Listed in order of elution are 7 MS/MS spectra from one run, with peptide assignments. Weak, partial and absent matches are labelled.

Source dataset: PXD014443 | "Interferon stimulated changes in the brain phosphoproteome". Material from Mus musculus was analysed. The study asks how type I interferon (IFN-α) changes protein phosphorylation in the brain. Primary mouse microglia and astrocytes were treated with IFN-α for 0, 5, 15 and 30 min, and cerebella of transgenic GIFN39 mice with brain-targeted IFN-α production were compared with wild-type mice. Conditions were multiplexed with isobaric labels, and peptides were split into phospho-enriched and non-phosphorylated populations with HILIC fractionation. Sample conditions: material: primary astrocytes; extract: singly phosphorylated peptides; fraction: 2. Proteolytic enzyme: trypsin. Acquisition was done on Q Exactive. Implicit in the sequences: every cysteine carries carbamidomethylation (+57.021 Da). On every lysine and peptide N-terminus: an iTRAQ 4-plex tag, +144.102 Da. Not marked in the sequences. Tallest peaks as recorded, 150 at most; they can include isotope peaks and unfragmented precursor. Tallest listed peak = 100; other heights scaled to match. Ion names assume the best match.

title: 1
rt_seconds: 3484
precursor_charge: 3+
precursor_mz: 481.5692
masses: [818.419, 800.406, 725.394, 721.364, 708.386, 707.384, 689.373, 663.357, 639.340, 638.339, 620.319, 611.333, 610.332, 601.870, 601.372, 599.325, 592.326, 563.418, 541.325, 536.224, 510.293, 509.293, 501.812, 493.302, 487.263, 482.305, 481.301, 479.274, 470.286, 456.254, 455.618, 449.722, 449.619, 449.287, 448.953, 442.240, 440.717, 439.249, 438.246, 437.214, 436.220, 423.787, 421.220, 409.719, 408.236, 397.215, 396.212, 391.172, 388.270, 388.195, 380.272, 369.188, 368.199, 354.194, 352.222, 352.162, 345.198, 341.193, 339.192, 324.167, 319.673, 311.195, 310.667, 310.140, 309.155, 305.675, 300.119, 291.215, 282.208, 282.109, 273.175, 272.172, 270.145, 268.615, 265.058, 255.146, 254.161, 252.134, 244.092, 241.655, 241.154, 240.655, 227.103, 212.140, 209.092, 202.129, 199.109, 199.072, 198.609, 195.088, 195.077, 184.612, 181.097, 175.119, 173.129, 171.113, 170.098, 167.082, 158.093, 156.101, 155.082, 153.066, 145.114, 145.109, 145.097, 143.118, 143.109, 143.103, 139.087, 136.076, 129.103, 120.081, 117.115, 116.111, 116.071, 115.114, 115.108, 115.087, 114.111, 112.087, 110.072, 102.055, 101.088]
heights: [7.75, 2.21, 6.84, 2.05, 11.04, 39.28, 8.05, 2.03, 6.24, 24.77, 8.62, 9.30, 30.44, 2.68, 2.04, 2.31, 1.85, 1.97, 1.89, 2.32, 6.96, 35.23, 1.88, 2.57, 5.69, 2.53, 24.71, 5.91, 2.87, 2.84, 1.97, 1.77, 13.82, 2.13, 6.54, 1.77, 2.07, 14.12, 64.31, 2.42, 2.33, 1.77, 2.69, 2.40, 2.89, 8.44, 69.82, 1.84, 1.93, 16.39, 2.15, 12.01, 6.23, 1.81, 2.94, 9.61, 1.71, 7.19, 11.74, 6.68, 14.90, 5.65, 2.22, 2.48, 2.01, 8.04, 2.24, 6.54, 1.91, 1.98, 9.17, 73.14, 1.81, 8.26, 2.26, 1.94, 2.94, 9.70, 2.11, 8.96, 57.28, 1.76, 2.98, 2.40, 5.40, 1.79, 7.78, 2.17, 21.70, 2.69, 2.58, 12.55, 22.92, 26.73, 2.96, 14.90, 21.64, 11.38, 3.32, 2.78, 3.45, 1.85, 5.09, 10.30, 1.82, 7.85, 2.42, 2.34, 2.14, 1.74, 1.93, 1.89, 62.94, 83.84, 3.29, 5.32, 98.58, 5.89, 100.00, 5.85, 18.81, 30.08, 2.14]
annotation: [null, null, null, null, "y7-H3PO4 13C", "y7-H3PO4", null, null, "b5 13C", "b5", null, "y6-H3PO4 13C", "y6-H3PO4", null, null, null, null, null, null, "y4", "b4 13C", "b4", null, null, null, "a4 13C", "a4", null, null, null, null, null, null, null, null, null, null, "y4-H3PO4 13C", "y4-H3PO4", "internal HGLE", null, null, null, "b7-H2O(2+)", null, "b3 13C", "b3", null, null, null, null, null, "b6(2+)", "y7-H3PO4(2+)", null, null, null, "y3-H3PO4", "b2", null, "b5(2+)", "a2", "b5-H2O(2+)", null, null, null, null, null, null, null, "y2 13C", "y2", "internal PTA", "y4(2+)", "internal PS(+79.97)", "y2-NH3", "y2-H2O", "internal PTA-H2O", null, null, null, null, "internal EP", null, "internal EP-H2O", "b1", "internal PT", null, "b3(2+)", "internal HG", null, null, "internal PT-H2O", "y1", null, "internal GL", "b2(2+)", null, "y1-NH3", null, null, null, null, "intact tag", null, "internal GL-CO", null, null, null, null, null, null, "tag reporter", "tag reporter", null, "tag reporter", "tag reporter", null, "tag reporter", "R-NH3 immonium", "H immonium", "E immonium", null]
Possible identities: {"GHGLEPTAPS(+79.97)PR": "99%"}
Calculated monoisotopic mass: 1441.6837 Da
Precursor error: +1.4 ppm
Intensity explained: 76%
Order not shown by the fragments: T7-A8, P9-S10

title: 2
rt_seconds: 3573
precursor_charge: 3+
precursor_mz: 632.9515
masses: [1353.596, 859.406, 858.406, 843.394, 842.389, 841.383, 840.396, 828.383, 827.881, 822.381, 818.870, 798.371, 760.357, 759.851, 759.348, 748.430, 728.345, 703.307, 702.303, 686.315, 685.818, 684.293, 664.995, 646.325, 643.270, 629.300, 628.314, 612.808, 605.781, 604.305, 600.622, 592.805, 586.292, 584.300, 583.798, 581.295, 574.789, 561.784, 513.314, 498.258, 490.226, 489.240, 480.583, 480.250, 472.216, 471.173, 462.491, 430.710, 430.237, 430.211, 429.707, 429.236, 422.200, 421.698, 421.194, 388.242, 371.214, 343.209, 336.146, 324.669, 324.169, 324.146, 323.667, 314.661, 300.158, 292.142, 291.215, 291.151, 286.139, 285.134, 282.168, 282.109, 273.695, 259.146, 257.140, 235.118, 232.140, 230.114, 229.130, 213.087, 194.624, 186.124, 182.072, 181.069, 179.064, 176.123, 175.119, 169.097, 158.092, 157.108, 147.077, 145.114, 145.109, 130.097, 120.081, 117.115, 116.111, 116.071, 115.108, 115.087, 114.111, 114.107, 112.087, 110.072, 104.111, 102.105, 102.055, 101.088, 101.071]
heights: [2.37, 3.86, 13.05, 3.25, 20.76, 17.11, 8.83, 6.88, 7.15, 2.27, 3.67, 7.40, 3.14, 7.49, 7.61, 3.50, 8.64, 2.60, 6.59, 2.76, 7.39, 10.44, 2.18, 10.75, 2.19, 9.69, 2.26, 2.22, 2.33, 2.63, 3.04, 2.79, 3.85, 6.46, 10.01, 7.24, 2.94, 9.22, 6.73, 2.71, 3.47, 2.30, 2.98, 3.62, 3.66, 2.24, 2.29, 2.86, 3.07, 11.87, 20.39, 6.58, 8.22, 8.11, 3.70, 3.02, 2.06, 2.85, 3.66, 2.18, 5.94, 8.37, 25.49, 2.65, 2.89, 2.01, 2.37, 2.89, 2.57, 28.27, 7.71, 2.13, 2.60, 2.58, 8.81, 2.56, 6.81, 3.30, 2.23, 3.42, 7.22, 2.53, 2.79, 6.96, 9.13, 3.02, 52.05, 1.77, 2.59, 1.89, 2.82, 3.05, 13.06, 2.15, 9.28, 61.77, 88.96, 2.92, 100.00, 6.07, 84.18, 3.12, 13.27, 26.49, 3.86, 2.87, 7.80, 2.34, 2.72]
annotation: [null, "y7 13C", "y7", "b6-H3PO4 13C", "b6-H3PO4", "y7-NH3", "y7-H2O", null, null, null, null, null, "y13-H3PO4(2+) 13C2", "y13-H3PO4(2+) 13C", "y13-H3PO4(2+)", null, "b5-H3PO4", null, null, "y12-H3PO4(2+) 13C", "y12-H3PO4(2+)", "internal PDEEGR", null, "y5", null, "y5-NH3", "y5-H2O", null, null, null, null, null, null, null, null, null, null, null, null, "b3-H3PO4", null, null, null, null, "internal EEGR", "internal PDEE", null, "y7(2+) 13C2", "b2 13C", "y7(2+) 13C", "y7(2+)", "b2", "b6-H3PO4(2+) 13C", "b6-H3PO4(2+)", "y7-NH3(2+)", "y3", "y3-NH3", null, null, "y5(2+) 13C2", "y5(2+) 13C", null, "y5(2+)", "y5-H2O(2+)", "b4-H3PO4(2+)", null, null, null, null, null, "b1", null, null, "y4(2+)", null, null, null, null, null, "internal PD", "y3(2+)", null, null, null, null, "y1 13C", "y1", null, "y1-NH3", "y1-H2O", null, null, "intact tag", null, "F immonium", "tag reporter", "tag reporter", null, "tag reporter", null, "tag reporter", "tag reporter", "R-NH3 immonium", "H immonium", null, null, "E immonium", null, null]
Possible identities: {"HFS(+79.97)TENVPDEEGRR": "60%", "HFST(+79.97)ENVPDEEGRR": "40%"}

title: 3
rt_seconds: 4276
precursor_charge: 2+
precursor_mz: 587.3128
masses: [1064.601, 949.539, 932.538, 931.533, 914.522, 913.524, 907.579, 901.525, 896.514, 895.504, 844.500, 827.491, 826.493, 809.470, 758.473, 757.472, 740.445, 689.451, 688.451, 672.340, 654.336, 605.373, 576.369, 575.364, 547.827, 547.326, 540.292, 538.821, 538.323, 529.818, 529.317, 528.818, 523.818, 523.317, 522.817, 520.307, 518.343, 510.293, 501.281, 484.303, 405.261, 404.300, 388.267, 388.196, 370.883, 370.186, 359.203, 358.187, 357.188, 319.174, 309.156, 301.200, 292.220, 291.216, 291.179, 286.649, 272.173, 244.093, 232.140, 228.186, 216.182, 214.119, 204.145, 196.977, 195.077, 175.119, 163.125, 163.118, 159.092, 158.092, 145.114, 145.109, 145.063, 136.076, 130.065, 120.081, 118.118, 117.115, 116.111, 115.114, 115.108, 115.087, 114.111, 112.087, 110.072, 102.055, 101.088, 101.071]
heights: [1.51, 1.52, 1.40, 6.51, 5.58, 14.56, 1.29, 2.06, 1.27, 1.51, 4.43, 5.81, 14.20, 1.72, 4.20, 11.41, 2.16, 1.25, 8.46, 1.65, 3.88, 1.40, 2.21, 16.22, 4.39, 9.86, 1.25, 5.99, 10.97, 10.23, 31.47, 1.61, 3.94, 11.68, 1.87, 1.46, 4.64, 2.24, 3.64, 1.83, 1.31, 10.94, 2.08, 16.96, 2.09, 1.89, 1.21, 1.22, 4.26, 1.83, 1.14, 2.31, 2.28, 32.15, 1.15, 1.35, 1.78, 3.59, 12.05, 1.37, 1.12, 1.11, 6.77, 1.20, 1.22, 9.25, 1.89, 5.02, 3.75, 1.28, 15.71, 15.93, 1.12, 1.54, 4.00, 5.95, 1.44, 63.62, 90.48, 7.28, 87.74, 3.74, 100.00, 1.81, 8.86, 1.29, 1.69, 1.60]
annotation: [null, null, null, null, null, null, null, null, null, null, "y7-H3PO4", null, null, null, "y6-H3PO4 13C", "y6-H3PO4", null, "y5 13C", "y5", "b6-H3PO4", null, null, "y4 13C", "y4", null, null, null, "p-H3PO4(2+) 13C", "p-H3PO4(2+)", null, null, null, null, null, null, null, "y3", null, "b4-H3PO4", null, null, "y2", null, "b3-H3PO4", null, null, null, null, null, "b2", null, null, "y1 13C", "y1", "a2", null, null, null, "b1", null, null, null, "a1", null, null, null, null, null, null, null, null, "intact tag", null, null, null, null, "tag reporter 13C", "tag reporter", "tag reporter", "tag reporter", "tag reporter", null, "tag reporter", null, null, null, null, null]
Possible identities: {"SSS(+79.97)LGNLK": "99%"}
Calculated monoisotopic mass: 1172.6046 Da
Precursor error: +5.5 ppm
Intensity explained: 68%
Order not shown by the fragments: none

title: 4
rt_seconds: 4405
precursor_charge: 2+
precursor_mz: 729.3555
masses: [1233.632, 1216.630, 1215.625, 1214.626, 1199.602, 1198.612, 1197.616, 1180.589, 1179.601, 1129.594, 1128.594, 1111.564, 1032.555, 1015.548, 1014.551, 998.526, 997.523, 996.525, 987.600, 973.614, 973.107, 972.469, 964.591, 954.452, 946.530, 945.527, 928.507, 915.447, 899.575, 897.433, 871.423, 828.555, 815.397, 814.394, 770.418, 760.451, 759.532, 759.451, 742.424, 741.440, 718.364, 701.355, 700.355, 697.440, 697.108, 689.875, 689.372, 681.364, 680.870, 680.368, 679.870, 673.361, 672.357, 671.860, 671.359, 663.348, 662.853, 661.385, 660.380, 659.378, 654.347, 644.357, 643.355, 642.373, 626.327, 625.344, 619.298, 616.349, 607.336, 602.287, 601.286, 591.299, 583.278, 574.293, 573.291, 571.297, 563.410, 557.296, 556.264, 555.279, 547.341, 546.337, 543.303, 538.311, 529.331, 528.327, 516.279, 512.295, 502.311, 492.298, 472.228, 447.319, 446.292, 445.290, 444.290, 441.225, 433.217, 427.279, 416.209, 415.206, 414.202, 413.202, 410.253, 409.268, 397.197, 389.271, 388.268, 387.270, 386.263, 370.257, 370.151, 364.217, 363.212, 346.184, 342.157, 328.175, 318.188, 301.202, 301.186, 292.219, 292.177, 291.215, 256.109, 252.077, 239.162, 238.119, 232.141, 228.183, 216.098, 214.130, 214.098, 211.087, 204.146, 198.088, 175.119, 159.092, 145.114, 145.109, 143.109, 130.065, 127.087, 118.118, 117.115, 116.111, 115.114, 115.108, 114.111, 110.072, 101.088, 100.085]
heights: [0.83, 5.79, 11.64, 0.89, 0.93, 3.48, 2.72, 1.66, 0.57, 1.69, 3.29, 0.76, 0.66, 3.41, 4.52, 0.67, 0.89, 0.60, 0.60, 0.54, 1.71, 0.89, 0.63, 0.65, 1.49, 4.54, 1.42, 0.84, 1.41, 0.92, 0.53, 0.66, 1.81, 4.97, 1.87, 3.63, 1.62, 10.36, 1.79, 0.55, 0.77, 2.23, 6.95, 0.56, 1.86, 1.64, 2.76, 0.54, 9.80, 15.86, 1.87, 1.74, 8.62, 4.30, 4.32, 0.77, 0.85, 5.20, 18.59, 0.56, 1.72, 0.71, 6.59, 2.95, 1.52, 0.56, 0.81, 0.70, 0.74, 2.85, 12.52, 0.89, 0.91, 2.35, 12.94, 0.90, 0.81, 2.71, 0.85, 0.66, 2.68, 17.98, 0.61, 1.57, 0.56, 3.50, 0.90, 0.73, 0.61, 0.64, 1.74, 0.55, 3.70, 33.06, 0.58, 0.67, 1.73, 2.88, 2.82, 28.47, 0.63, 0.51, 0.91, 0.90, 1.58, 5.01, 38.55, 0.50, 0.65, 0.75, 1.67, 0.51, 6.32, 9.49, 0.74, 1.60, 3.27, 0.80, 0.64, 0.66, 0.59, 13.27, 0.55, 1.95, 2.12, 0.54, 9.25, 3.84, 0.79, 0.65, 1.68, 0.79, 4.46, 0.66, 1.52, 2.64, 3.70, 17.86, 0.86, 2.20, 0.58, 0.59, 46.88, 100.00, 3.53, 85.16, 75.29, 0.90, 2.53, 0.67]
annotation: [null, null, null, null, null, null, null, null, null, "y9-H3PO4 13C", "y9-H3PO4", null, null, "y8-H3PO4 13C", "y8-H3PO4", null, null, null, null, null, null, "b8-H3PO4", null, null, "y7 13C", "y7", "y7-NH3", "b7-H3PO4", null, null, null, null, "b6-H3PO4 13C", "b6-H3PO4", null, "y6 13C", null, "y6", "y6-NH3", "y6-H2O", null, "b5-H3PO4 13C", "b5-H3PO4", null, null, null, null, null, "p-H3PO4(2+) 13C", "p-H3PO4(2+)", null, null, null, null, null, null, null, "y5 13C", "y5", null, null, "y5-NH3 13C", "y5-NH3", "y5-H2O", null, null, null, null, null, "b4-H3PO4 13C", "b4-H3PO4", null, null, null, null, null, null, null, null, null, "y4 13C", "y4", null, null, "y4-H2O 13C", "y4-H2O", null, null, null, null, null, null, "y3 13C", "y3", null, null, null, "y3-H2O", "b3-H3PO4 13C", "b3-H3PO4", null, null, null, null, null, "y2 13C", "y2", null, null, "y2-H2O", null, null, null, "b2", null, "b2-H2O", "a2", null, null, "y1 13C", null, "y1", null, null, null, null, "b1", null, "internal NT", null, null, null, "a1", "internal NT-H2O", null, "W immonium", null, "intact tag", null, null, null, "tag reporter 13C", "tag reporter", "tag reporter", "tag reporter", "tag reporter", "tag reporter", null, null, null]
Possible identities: {"SNS(+79.97)WVNTGPK": "99%"}
Calculated monoisotopic mass: 1456.6955 Da
Precursor error: +0.6 ppm
Intensity explained: 81%
Order not shown by the fragments: none

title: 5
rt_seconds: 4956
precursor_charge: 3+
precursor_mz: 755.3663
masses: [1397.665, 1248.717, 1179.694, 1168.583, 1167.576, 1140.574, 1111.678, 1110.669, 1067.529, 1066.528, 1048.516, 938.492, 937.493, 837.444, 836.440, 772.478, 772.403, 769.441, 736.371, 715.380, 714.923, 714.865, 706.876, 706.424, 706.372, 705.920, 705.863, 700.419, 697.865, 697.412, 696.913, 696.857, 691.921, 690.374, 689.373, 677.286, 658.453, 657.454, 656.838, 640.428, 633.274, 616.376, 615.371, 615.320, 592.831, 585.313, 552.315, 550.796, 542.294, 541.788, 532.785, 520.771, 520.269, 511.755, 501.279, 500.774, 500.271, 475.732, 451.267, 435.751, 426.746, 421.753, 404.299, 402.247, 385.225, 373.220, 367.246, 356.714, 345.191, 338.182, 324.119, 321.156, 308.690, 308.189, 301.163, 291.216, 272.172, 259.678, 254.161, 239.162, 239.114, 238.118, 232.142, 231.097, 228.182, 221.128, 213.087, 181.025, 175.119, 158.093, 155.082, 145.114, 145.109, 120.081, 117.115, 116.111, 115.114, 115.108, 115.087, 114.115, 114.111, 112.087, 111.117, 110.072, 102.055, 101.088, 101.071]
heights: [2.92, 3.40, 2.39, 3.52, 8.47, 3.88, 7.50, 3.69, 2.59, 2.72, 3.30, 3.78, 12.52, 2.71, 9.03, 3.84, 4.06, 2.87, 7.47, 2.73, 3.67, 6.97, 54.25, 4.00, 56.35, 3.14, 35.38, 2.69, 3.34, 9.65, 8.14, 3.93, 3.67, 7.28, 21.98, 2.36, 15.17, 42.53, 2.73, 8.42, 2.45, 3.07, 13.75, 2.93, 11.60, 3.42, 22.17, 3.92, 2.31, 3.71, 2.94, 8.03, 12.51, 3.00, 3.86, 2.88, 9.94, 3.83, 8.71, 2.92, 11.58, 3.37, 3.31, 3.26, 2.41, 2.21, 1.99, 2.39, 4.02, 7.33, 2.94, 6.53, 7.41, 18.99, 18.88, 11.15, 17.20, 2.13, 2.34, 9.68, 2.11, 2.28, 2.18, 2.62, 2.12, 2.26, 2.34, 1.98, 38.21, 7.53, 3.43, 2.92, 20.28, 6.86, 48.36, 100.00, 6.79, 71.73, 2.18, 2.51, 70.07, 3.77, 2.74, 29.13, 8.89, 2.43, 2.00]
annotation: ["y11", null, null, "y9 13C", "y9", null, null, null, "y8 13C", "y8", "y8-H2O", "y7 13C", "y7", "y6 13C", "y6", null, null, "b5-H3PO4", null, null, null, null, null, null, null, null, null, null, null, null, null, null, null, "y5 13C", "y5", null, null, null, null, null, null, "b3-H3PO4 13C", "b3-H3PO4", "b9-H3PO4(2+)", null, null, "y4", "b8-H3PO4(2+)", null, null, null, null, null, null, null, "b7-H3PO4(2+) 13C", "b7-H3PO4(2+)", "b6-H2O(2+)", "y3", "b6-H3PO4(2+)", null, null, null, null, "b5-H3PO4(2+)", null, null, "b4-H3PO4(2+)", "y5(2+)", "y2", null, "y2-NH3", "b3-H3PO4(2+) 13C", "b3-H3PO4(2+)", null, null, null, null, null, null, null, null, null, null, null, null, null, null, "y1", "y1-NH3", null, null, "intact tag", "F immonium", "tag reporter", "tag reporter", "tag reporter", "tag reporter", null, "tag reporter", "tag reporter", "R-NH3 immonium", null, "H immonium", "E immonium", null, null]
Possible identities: {"EKS(+79.97)PGTETETFHTIYR": "99%"}
Calculated monoisotopic mass: 2263.0766 Da
Precursor error: +0.2 ppm
Intensity explained: 56%
Order not shown by the fragments: E1-G5, T6-E7

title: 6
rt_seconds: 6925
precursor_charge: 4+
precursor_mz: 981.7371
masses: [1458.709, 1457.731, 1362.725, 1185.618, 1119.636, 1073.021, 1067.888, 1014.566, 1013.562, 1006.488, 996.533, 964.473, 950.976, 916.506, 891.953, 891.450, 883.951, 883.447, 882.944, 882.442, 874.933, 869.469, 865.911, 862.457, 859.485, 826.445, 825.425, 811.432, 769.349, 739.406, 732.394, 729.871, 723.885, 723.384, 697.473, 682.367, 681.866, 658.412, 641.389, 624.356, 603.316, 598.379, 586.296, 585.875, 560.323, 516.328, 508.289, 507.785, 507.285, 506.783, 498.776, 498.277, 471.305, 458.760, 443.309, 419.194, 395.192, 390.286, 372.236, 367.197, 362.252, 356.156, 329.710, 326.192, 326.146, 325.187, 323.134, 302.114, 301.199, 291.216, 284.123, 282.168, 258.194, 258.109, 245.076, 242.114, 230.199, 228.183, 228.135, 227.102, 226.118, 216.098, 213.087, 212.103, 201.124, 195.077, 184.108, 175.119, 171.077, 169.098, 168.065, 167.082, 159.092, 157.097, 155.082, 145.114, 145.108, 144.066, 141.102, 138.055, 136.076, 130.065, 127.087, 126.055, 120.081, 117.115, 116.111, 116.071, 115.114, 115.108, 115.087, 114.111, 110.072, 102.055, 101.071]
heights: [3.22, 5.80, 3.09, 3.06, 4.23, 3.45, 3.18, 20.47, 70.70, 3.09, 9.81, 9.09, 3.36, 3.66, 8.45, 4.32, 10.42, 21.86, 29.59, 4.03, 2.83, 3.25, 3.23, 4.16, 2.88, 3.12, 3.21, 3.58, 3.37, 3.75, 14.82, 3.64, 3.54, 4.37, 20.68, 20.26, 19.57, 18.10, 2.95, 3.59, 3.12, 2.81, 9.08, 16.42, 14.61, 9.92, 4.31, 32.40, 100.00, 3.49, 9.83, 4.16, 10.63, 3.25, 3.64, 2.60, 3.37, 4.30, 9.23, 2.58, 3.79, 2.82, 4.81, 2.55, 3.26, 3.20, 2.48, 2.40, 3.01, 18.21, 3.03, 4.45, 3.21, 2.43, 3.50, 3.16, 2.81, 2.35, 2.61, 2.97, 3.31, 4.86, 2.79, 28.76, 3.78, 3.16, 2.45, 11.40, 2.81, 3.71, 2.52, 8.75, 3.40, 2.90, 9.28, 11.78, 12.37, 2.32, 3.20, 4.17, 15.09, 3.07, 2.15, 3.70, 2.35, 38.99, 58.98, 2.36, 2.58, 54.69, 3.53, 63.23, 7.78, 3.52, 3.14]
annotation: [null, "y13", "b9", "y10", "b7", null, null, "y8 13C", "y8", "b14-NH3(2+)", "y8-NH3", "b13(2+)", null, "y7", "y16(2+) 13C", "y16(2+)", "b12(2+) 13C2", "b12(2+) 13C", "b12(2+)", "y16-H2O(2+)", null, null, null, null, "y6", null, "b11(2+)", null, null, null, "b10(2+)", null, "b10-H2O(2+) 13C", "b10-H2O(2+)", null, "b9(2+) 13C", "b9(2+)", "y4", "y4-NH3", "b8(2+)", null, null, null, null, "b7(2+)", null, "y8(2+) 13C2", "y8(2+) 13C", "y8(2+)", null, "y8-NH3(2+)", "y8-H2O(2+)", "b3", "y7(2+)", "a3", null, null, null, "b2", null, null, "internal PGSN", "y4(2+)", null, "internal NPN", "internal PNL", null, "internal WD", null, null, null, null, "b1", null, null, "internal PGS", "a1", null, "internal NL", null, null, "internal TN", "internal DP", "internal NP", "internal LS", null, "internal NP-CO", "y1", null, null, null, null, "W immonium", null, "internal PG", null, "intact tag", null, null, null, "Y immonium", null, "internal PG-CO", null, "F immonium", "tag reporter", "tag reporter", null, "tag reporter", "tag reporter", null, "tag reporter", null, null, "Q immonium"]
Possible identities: {"LNVFKNDQDTWDYTNPNLSGQGDPGSNPNKR": "99%"}
Calculated monoisotopic mass: 3922.9200 Da
Precursor error: -0.2 ppm
Intensity explained: 78%
Order not shown by the fragments: F4-D7, T14-N15, P16-L18, S19-Q21, G22-D23, S26-N27, P28-K30

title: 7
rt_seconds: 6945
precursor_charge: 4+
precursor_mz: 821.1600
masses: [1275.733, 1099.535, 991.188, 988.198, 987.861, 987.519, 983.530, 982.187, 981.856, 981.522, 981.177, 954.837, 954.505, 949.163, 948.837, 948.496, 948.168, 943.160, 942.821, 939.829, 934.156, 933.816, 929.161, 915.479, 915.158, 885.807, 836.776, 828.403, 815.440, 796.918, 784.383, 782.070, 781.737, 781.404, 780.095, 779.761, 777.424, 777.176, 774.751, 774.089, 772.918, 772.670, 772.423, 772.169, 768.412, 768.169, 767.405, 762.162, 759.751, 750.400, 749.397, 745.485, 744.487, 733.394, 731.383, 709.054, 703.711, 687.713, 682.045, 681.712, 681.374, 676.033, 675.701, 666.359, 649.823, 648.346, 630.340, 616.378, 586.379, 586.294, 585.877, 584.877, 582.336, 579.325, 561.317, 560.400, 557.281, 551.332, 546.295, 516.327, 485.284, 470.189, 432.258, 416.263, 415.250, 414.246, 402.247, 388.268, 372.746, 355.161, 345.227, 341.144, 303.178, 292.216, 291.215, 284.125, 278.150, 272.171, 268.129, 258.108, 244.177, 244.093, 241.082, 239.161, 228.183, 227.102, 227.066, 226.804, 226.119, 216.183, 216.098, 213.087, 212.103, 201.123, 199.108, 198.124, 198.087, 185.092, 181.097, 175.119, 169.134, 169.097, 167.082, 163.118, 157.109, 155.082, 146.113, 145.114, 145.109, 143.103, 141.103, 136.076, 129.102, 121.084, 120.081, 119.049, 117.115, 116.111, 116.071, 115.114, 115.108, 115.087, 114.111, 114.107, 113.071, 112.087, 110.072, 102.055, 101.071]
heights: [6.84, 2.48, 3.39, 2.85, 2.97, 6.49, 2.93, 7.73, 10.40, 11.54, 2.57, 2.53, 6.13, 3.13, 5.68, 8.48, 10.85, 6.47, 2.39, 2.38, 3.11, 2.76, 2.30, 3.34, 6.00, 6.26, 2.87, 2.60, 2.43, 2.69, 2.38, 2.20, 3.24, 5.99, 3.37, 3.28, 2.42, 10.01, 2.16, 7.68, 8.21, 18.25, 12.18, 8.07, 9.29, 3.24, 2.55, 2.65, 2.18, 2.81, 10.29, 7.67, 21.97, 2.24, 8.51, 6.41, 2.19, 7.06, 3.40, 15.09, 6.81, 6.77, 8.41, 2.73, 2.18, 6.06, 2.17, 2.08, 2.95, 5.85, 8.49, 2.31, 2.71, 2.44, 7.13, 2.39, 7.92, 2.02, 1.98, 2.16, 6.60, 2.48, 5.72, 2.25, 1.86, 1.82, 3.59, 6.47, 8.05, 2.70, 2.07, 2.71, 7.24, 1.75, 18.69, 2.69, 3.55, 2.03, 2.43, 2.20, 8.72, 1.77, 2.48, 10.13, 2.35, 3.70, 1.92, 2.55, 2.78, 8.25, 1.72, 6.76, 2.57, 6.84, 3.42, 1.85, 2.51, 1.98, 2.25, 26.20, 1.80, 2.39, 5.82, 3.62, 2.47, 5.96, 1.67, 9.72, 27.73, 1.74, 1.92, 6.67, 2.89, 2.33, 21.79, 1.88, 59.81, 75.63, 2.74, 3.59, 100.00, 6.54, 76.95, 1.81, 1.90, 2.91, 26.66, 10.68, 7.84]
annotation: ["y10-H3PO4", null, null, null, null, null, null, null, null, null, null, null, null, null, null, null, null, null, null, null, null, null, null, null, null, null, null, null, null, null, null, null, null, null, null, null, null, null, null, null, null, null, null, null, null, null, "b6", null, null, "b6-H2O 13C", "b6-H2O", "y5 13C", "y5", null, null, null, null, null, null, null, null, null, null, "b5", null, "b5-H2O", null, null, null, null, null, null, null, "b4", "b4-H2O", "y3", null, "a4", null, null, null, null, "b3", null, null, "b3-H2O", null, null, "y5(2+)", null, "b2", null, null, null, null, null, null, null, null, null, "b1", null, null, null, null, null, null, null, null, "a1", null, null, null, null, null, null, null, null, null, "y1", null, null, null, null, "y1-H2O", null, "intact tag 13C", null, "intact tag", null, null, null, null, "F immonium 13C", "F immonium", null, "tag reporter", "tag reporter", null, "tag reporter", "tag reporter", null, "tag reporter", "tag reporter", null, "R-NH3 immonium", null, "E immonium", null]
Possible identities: {"VTSFSTPPT(+79.97)PERNNRPAFFS(+79.97)PSLKR": "65%", "VTSFST(+79.97)PPTPERNNRPAFFS(+79.97)PSLKR": "20%"}